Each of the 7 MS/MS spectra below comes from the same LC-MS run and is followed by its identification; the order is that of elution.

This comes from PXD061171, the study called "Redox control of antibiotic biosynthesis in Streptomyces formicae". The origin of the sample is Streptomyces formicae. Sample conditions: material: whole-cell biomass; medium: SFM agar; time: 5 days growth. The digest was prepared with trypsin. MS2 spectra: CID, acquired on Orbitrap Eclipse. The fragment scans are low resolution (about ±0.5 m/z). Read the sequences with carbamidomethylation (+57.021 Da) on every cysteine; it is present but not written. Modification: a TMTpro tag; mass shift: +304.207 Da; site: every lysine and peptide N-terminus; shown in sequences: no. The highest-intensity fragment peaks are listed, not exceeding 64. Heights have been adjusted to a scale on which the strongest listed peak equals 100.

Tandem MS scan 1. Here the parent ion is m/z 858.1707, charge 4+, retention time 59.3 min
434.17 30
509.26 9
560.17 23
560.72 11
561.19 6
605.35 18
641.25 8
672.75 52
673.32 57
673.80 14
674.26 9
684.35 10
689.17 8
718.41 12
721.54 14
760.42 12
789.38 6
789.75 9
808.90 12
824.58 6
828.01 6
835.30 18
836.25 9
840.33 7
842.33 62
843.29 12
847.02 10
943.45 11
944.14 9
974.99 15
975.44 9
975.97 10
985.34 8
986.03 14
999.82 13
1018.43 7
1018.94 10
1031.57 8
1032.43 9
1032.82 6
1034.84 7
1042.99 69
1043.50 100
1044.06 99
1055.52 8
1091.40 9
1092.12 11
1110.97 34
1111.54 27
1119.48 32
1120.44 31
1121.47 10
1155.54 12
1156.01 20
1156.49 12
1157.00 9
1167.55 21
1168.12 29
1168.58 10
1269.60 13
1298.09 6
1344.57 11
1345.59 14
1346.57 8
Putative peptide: EPGTAYDDDVLGKDPQPADM(+15.99)DHYVR isolated at M+1, probability 90%
Protein match: Neutral metalloproteinase (KY5_2644, A0A291Q7R8)
Taxon: Streptomyces formicae
Ions assigned: 434.17 b1, 672.75 y11++, 689.17 y5 or b4, 760.42 b5, 974.99 y14++, 1031.57 y15++, 1043.50 b14++, 1119.48 y9, 1156.01 b16++, 1344.57 y11

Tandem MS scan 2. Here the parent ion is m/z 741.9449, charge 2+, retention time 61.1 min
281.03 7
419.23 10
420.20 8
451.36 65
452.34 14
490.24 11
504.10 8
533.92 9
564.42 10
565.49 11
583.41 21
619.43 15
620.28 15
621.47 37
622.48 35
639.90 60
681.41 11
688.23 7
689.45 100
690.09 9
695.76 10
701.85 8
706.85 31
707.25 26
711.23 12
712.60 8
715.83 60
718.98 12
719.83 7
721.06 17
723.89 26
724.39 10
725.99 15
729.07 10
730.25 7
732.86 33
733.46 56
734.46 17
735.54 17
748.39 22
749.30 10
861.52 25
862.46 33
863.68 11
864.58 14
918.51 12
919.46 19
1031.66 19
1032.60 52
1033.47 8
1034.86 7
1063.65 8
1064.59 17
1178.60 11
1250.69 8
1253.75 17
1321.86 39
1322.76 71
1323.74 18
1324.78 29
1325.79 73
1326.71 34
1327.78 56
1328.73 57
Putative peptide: NAEEIGIK isolated at M+1, probability 90%
Protein match: Uncharacterized protein (KY5_2737, A0A291Q8E5)
Taxon: Streptomyces formicae
Ions assigned: 419.23 b1, 451.36 y1, 452.34 y1 isotope, 490.24 b2, 564.42 y2, 619.43 b3, 621.47 y3, 732.86 p-H2O++, 748.39 b4, 749.30 b4 isotope, 861.52 b5, 918.51 b6, 1031.66 b7, 1063.65 y7

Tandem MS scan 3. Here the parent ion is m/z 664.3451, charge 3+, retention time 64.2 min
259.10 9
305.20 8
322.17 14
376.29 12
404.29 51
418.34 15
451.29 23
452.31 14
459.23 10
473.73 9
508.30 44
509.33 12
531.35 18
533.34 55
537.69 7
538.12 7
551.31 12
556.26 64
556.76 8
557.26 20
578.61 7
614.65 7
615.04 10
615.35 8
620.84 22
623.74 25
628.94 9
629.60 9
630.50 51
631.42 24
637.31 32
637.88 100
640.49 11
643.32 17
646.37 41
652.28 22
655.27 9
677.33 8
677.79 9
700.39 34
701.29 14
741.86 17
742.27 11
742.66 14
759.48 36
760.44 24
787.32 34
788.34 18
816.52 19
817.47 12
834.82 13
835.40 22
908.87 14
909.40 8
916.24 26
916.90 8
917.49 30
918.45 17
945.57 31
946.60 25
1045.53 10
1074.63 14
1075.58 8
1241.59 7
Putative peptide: LLVEGEEESGSPHFR isolated at M+1, probability 99%
Ions assigned: 322.17 y2, 418.34 b1, 459.23 y3, 531.35 b2, 537.69 b7++, 556.26 y4, 578.61 y10-H2O++, 630.50 b3, 631.42 b3 isotope, 643.32 y5, 700.39 y6, 701.29 y6 isotope, 759.48 b4, 787.32 y7 or y14++, 816.52 b5, 817.47 b5 isotope, 835.40 b13++, 945.57 b6, 1045.53 y9, 1074.63 b7, 1075.58 b7 isotope

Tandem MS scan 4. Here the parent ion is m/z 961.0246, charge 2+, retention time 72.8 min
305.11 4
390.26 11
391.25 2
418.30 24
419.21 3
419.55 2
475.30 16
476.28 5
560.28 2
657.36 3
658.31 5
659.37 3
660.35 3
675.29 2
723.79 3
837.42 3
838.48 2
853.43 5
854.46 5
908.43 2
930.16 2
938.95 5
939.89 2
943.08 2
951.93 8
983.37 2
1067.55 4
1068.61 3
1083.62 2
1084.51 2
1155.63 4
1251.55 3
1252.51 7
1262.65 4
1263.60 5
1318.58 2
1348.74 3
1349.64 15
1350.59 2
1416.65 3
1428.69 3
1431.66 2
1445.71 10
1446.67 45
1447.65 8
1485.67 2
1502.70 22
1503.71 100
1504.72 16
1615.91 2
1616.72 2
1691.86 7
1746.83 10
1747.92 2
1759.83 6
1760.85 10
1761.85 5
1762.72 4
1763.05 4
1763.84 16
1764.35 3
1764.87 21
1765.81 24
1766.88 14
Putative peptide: IGPPPATESYLSVER isolated at M+1, probability 99%
Protein match: Biotin-dependent 3-methylcrotonyl-coenzyme A carboxylase alpha1 subunit (KY5_2917, A0A291Q8X4)
Taxon: Streptomyces formicae
Ions assigned: 390.26 a1, 418.30 b1, 419.21 b1 isotope, 475.30 b2, 476.28 b2 isotope, 837.42 b6, 853.43 y7, 1067.55 b8, 1083.62 y9, 1251.55 y11, 1348.74 y12, 1428.69 y13-NH3, 1445.71 y13, 1485.67 y14-NH3, 1502.70 y14

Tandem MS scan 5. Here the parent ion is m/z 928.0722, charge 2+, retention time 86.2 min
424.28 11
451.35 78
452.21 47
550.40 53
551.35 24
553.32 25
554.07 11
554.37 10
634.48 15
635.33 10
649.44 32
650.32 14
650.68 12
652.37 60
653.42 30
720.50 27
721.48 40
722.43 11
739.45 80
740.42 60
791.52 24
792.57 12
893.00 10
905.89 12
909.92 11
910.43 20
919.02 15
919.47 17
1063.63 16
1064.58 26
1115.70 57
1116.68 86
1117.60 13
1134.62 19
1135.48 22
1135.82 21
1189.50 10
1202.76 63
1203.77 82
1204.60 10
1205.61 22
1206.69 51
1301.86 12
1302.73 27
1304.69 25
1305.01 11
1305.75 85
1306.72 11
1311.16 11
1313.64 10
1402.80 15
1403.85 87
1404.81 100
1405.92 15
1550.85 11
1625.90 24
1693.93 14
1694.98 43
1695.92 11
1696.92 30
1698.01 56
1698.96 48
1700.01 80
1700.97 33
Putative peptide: FTVSPNLAAVVK isolated at M+1, probability 99%
Protein match: Enoyl-CoA hydratase / 3-hydroxyacyl-CoA dehydrogenase / 3-hydroxybutyryl-CoA epimerase (KY5_6197c, A0A291QIE8)
Taxon: Streptomyces formicae
Ions assigned: 424.28 a1, 451.35 y1, 550.40 y2, 551.35 y2 isotope, 553.32 b2, 634.48 b3-H2O, 649.44 y3, 650.32 y3 isotope, 652.37 b3, 653.42 b3 isotope, 720.50 y4, 721.48 b4-H2O, 722.43 b4-H2O isotope, 739.45 b4, 791.52 y5, 792.57 y5 isotope, 1063.63 b7, 1115.70 y8, 1116.68 b8-H2O, 1134.62 b8, 1202.76 y9, 1205.61 b9, 1301.86 y10, 1304.69 b10, 1402.80 y11, 1403.85 b11

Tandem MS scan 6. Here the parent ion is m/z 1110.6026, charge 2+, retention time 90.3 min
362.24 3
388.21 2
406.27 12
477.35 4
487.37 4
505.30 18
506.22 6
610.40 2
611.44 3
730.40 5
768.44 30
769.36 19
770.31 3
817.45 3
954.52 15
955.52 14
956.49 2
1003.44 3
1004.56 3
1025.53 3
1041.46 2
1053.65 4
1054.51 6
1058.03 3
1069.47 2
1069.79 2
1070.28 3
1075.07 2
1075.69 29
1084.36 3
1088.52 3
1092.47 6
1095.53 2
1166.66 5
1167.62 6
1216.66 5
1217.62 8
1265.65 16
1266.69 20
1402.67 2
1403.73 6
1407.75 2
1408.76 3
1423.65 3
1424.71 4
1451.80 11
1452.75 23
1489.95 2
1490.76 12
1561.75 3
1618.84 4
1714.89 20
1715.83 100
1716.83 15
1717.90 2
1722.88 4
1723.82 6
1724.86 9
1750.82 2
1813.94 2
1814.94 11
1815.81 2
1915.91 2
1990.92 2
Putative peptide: TVPGASWYVWPGGSPVVR isolated at M+1, probability 90%
Protein match: DUF3806 domain-containing protein (KY5_6688, A0A291QJM2)
Taxon: Streptomyces formicae
Ions assigned: 406.27 b1, 477.35 a2, 487.37 b2-H2O, 505.30 b2, 506.22 b2 isotope, 730.40 b5, 768.44 y8, 769.36 y8 isotope, 817.45 b6, 954.52 y9, 1003.44 b7, 1053.65 y10, 1166.66 b8, 1216.66 y11, 1265.65 b9, 1402.67 y12, 1451.80 b10, 1714.89 y16, 1813.94 y17

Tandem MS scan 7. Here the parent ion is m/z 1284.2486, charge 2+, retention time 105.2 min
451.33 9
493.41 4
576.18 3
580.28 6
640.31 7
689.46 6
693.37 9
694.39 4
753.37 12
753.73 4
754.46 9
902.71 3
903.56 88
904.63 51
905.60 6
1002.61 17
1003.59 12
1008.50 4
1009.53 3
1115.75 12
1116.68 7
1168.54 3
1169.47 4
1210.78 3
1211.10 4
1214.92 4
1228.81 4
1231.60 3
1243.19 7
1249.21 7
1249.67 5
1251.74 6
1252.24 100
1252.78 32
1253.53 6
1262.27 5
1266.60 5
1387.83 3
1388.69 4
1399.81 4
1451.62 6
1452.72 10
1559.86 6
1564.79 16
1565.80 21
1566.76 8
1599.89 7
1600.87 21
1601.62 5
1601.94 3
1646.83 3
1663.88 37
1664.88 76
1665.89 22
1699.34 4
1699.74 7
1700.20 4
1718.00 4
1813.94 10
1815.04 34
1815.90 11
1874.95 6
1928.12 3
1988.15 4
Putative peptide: STM(+15.99)LPGTCLGLLVPILEK isolated at M+1, probability 99%
Protein match: GDP-mannose 6-dehydrogenase (KY5_0166c, A0A291Q116)
Taxon: Streptomyces formicae
Ions assigned: 451.33 y1, 493.41 b2, 580.28 y2, 640.31 b3, 693.37 y3, 694.39 y3 isotope, 753.37 b4, 903.56 y5, 904.63 y5 isotope, 1002.61 y6, 1003.59 y6 isotope, 1008.50 b7, 1009.53 b7 isotope, 1115.75 y7, 1116.68 y7 isotope, 1168.54 b8, 1210.78 y8-H2O, 1228.81 y8, 1451.62 b11, 1564.79 b12, 1646.83 b13-NH3, 1663.88 b13, 1813.94 y14